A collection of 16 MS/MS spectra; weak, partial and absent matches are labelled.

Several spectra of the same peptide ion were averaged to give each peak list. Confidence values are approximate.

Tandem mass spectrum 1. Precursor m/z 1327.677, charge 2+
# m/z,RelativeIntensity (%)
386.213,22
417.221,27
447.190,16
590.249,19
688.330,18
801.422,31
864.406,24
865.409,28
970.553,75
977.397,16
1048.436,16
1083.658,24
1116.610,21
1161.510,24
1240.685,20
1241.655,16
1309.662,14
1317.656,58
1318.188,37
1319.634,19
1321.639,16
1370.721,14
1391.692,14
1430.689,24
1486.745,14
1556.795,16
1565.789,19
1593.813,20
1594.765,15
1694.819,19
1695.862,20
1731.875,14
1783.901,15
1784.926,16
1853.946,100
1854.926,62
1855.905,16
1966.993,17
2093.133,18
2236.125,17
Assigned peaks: 386.21 [y4], 977.40 [y9], 1048.44 [y10], 1161.51 [y11], 1430.69 [y14], 1853.95 [y18], 1966.99 [y19], 447.19 [b4], 688.33 [b6], 801.42 [b7], 1854.93 [y18 isotope], 1855.91 [y18 2nd isotope]
Candidates:
- M[+15.9949]VAELQLPINVIGVLAGC[+57.0215]ENMPGGR (90%)
Monoisotopic mass: 2653.3390 Da
Source protein: Cytosol aminopeptidase (pepA, P68767)
Organism: Escherichia coli

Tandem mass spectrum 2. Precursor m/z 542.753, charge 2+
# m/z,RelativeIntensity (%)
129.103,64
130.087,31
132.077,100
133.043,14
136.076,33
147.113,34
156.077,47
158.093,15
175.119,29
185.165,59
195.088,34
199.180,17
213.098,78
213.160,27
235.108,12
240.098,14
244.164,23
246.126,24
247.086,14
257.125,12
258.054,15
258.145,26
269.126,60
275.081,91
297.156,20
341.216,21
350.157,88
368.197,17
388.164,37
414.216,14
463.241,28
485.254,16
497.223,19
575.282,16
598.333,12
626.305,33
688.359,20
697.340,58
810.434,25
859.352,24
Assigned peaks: 156.08 [y1], 213.10 [y2], 350.16 [y3], 463.24 [y4], 626.31 [y5], 697.34 [y6], 275.08 [b2], 388.16 [b3], 195.09 [y2-H2O], 258.05 [b2-NH3], 247.09 [a2], 235.11 [internal AY], 414.22 [internal YIH], 485.25 [internal AYIH], 133.04 [imm. C(cam)], 136.08 [imm. Y]
Candidates:
- NC[+57.0215]LAYIHGH (99%)
Monoisotopic mass: 1083.4920 Da

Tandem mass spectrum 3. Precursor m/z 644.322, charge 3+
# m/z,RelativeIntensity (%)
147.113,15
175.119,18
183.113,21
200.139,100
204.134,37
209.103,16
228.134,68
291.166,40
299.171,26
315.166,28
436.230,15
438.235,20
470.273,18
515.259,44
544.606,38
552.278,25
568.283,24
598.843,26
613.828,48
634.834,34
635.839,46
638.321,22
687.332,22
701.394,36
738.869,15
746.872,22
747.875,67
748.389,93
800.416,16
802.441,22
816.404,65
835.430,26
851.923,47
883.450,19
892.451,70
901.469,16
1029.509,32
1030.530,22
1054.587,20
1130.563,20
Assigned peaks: 147.11 [y1], 204.13 [y2], 291.17 [y3], 438.24 [y4], 552.28 [y5], 835.43 [y8], 892.45 [y9], 1029.51 [y10], 515.26 [y10^2], 1130.56 [y11], 747.88 [y15^2], 816.40 [y16^2], 544.61 [y16^3], 851.92 [y17^2], 568.28 [y17^3], 638.32 [precursor-H2O^3], 209.10 [internal AH], 748.39 [y15^2 isotope], 1030.53 [y10 isotope]
Candidates:
- N[+0.9840]LAHGGHLTHGSPVNFSGK (99%)
Monoisotopic mass: 1929.9446 Da
Source protein: Serine hydroxymethyltransferase (glyA, P0A825)
Organism: Escherichia coli

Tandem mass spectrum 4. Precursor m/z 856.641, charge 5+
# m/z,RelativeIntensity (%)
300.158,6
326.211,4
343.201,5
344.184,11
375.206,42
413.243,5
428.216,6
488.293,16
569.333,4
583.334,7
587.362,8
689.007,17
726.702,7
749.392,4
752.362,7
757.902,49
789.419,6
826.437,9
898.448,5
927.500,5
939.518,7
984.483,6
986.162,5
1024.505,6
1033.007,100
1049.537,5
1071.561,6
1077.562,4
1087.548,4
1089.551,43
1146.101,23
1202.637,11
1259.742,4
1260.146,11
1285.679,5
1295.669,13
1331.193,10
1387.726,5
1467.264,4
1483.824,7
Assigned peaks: 898.45 [y15^2], 984.48 [y17^2], 1033.01 [y18^2], 689.01 [y18^3], 1089.55 [y19^2], 726.70 [y19^3], 1146.10 [y20^2], 1202.64 [y21^2], 1260.15 [y22^2], 1295.67 [y23^2], 1331.19 [y24^2], 1387.73 [y25^2], 1024.51 [y18-NH3^2], 300.16 [internal ADL], 343.20 [internal SALA], 413.24 [internal ADLI], 569.33 [internal PTVSAL]
Candidates:
- N[+0.9840]FIIVSDPYPTVSALAADLILPTAMWVEKEGAYGNAERR (90%)
Monoisotopic mass: 4278.1671 Da
Source protein: Periplasmic nitrate reductase (napA, P33937)
Organism: Escherichia coli

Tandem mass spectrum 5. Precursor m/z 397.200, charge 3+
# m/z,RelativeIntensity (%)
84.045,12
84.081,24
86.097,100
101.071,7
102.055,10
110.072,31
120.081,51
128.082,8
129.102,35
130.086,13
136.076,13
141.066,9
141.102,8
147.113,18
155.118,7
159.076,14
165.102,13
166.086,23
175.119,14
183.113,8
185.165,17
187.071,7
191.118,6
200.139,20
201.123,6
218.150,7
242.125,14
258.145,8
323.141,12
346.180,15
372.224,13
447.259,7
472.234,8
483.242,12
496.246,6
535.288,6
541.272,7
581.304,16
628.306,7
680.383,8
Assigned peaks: 147.11 [y1], 447.26 [y4], 129.10 [y1-H2O], 130.09 [y1-NH3], 258.15 [y2-NH3], 472.23 [y8-H2O^2], 201.12 [a2], 84.05 [imm. E-H2O], 84.08 [imm. K-NH3], 86.10 [imm. L/I], 101.07 [imm. Q], 102.06 [imm. E], 110.07 [imm. H], 120.08 [imm. F]
Candidates:
- N[+0.9840]IETFHTAQK (60%)

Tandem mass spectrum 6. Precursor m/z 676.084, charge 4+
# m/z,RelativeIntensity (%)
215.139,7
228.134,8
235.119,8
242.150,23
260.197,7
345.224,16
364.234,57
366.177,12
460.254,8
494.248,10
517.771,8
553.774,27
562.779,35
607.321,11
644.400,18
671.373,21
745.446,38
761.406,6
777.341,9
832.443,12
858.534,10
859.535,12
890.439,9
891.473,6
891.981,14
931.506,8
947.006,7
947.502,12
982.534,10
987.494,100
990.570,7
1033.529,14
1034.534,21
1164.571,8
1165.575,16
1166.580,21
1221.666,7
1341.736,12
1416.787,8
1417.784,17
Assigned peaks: 644.40 [y6], 1341.74 [y12], 671.37 [y12^2]
Candidates:
- NGGDMGWLEDATIPDELKN[+0.9840]AGLKQK (60%)

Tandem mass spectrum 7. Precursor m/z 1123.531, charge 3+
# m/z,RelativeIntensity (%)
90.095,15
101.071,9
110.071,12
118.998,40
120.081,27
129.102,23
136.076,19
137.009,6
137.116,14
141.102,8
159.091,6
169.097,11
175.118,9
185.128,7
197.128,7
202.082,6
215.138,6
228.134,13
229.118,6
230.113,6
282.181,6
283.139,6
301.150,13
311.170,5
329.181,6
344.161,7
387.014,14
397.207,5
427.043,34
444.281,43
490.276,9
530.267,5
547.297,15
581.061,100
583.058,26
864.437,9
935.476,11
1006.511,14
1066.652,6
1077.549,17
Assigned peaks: 175.12 [y1], 490.28 [y4], 547.30 [y5], 864.44 [y8], 935.48 [y9], 1006.51 [y10], 1077.55 [y11], 202.08 [b2], 301.15 [b3], 530.27 [y5-NH3], 283.14 [b3-H2O], 397.21 [b4-NH3], 120.08 [imm. F], 136.08 [imm. Y]
Candidates:
- NSVIGDDC[+57.0215]EISPYTVVEDANLAAACTIGPFAR (90%)
Monoisotopic mass: 3367.5701 Da
Source protein: Bifunctional protein GlmU (glmU, P0ACC7)
Organism: Escherichia coli

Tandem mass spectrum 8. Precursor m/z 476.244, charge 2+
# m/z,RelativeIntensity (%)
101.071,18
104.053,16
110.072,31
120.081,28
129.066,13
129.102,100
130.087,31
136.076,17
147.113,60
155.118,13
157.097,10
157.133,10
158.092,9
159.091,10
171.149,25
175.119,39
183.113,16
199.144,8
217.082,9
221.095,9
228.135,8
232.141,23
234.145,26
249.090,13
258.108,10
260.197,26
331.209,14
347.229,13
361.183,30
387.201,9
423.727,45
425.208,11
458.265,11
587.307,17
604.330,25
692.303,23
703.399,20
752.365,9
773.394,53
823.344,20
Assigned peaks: 147.11 [y1], 234.15 [y2], 347.23 [y3], 604.33 [y5], 703.40 [y6], 249.09 [b2], 129.10 [y1-H2O], 130.09 [y1-NH3], 458.27 [y4-H2O], 587.31 [y5-NH3], 221.10 [a2], 101.07 [imm. Q], 104.05 [imm. M]
Candidates:
- M[+15.9949]TVQELSK (99%)
Monoisotopic mass: 950.4743 Da
Source protein: Histidinol dehydrogenase (hisD, P06988)
Organism: Escherichia coli

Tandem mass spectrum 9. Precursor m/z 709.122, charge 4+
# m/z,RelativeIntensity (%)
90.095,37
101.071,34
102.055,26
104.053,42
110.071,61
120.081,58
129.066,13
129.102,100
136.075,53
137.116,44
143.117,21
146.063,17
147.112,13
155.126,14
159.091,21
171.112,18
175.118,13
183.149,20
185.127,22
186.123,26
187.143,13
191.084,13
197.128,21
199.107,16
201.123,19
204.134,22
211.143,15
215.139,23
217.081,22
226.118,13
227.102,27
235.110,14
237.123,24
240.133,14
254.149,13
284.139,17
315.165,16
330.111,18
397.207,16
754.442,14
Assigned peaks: 147.11 [y1], 204.13 [y2], 129.10 [y1-H2O], 186.12 [y2-H2O], 315.17 [y3-H2O], 330.11 [b3-H2O], 191.08 [a2], 101.07 [imm. Q], 102.06 [imm. E], 104.05 [imm. M], 136.08 [imm. Y]
Candidates:
- MSELQYGKIPELEKQLEAATQLEGK (60%)

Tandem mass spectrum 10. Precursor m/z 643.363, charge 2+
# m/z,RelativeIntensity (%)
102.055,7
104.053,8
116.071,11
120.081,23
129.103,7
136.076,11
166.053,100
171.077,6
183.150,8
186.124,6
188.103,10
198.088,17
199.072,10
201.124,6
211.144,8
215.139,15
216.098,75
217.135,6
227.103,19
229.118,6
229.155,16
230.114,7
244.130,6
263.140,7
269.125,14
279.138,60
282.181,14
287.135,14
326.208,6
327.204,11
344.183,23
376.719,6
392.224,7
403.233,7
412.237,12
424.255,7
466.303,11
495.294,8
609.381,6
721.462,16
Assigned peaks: 166.05 [y1], 279.14 [y2], 392.22 [y3], 216.10 [b2], 287.14 [b3], 102.06 [y1-CH4SO], 215.14 [y2-CH4SO], 198.09 [b2-H2O], 199.07 [b2-NH3], 269.13 [b3-H2O], 188.10 [a2], 282.18 [internal PAI], 327.20 [internal ALAA], 466.30 [internal PAIAL], 104.05 [imm. M]
Candidates:
- NTAPAIALAALLM[+15.9949] (90%)
Monoisotopic mass: 1284.7112 Da

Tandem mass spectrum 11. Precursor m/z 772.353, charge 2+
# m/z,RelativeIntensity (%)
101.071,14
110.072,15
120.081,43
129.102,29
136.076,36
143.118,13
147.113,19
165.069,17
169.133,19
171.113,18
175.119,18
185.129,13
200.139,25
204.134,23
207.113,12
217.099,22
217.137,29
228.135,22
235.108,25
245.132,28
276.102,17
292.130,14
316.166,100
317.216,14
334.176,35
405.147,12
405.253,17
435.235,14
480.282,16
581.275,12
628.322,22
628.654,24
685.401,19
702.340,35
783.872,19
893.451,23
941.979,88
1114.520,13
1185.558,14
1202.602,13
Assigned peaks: 147.11 [y1], 276.10 [b2], 405.15 [b3], 129.10 [y1-H2O], 200.14 [y2-H2O], 101.07 [imm. Q]
Candidates:
- M[+15.9949]QEALM[+15.9949]SLMQMAK (50%)
- M[+15.9949]QEALMSLM[+15.9949]QMAK (20%)
- M[+15.9949]QEALMSLMQM[+15.9949]AK (15%)
These differ only in where the modification sits.
Source protein: Acetyl-coenzyme A carboxylase carboxyl transferase subunit beta (accD, P0A9Q5)
Organism: Escherichia coli

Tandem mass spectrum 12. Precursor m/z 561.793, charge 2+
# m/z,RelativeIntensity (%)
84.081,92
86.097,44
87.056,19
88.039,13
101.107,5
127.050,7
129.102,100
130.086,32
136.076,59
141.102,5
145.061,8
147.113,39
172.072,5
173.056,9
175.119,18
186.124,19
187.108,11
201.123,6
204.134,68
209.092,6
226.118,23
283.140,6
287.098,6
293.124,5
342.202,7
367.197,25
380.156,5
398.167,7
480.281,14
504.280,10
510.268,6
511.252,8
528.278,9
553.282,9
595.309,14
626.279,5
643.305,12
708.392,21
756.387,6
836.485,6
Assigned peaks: 147.11 [y1], 204.13 [y2], 367.20 [y3], 480.28 [y4], 595.31 [y5], 708.39 [y6], 836.49 [y7], 504.28 [y9^2], 173.06 [b2], 287.10 [b3], 528.28 [b5], 643.31 [b6], 756.39 [b7], 129.10 [y1-H2O], 130.09 [y1-NH3], 186.12 [y2-H2O], 187.11 [y2-NH3], 398.17 [b4-NH3], 510.27 [b5-H2O], 511.25 [b5-NH3], 626.28 [b6-NH3], 88.04 [a1], 145.06 [a2], 553.28 [precursor-NH3^2], 172.07 [internal GN], 342.20 [internal LDL], 84.08 [imm. K-NH3], 86.10 [imm. L/I], 87.06 [imm. N], 101.11 [imm. K], 136.08 [imm. Y]
Candidates:
- DGNKLDLYGK (60%)
- N[+0.9840]GNKLDLYGK (30%)

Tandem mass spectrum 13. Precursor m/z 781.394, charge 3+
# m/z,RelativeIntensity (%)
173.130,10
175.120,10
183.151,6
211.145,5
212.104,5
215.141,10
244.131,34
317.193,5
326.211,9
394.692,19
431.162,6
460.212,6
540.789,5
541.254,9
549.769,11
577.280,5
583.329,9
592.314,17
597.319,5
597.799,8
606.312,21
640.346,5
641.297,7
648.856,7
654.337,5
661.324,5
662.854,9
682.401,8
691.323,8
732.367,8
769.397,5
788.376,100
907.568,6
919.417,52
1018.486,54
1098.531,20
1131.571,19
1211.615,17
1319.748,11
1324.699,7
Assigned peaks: 175.12 [y1], 317.19 [y3], 577.28 [y5], 691.32 [y6], 788.38 [y7], 394.69 [y7^2], 919.42 [y8], 460.21 [y8^2], 1018.49 [y9], 1131.57 [y10], 431.16 [b4], 641.30 [b6], 769.40 [b7], 1098.53 [b11], 549.77 [b11^2], 1211.62 [b12], 606.31 [b12^2], 1324.70 [b13], 662.85 [b13^2], 541.25 [b11-NH3^2], 597.80 [b12-NH3^2], 654.34 [b13-NH3^2], 183.15 [internal PL-CO], 211.15 [internal PL], 212.10 [internal PN]
Candidates:
- MPDSPLKGSANILVMPNMEAAR (99%)
Monoisotopic mass: 2341.1592 Da

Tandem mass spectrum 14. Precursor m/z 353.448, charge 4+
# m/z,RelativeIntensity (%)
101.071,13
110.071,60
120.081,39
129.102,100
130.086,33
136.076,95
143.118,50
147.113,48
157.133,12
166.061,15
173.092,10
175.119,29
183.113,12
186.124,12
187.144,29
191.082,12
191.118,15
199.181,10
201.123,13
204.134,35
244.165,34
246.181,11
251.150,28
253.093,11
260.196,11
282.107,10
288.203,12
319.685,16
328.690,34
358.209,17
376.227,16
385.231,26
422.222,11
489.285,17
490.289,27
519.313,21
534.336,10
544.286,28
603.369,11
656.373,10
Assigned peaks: 147.11 [y1], 204.13 [y2], 519.31 [y5], 656.37 [y6], 328.69 [y6^2], 385.23 [y7^2], 422.22 [b12^3], 129.10 [y1-H2O], 130.09 [y1-NH3], 186.12 [y2-H2O], 201.12 [y4-NH3^2], 319.69 [y6-H2O^2], 376.23 [y7-H2O^2], 110.07 [imm. H]
Candidates:
- NDKNGIIHTTIGK (90%)
Monoisotopic mass: 1409.7627 Da
Source protein: Large ribosomal subunit protein uL1 (rplA, P0A7L0)
Organism: Escherichia coli

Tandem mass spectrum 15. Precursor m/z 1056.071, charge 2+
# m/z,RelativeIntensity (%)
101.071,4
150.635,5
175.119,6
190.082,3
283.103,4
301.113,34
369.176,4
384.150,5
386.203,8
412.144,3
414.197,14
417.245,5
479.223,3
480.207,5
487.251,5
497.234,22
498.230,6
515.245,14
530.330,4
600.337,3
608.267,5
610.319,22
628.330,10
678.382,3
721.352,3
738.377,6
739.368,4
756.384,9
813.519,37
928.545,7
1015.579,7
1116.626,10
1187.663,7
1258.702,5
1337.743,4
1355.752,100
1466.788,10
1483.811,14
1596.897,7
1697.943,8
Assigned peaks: 175.12 [y1], 417.25 [y3], 530.33 [y4], 813.52 [y7], 928.55 [y8], 1015.58 [y9], 1116.63 [y10], 1187.66 [y11], 1258.70 [y12], 1355.75 [y13], 678.38 [y13^2], 1483.81 [y14], 1596.90 [y15], 1697.94 [y16], 301.11 [b3], 414.20 [b4], 515.25 [b5], 628.33 [b6], 756.38 [b7], 1337.74 [y13-H2O], 1466.79 [y14-NH3], 283.10 [b3-H2O], 497.23 [b5-H2O], 610.32 [b6-H2O], 738.38 [b7-H2O], 739.37 [b7-NH3], 386.20 [a4], 487.25 [a5], 600.34 [a6], 101.07 [imm. Q], 498.23 [b5-H2O isotope]
Candidates:
- N[+0.9840]GQITLQPAATSN[+0.9840]GLLLLER (99%)
Monoisotopic mass: 2110.1270 Da

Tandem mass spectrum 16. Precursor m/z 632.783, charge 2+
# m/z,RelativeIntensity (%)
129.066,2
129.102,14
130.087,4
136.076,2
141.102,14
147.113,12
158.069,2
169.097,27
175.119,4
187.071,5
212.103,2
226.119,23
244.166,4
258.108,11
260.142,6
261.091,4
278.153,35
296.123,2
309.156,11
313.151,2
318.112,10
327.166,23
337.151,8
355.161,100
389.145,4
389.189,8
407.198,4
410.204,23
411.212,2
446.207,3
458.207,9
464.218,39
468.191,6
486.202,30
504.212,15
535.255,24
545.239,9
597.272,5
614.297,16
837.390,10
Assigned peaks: 175.12 [y1], 837.39 [y6], 212.10 [b2], 313.15 [b3], 410.20 [y6-H2O^2], 468.19 [y7-NH3^2], 296.12 [b3-NH3], 136.08 [imm. Y]
Candidates:
- NPTDPTWYDR (90%)
Monoisotopic mass: 1263.5520 Da
Source protein: Transketolase 2 (tktB, P33570)
Organism: Escherichia coli

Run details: Sample from Escherichia coli. The experiment used HCD for fragmentation.